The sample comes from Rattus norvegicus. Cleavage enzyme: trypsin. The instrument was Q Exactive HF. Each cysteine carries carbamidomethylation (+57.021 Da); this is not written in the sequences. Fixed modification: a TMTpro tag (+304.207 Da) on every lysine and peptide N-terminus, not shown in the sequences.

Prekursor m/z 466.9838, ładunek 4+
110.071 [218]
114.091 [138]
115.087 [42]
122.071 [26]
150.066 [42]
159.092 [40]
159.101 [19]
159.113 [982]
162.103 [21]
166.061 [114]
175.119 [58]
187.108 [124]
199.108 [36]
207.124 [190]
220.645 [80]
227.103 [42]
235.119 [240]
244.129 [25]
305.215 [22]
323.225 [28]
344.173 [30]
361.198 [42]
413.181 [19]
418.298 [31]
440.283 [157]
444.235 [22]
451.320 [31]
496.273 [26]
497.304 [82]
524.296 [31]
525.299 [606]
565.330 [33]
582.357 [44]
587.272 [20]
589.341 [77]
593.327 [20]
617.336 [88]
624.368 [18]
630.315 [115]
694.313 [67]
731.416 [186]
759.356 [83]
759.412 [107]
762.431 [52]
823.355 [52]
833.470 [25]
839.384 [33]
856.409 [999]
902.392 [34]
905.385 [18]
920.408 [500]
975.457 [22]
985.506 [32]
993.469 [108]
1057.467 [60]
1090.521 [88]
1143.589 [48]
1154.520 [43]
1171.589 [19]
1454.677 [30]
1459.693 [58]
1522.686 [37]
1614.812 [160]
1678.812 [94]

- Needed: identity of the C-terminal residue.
  Residue: arginine (R).

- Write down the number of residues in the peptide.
  It has 12 residues.

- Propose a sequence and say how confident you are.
  SVGYPHPEWM(ox)WR (confidence 99%)

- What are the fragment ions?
  immonium H 110.071; immonium W 159.092; y1 175.119; cleaved tag 305.215; y2-NH3 344.173; y2 361.198; y3-CH4SO 444.235; y4-CH4SO 630.315; y4 694.313; y5-CH4SO 759.356; y5 823.355; y6-CH4SO 856.409; y6-H2O 902.392; y6 920.408; y7-CH4SO 993.469; y7 1057.467; y8-CH4SO 1090.521; y8 1154.520

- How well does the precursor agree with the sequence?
  The error is +0.5 ppm relative to the theoretical m/z of 466.9836.

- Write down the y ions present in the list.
  y1, y2, y4, y5, y6, y7 and y8.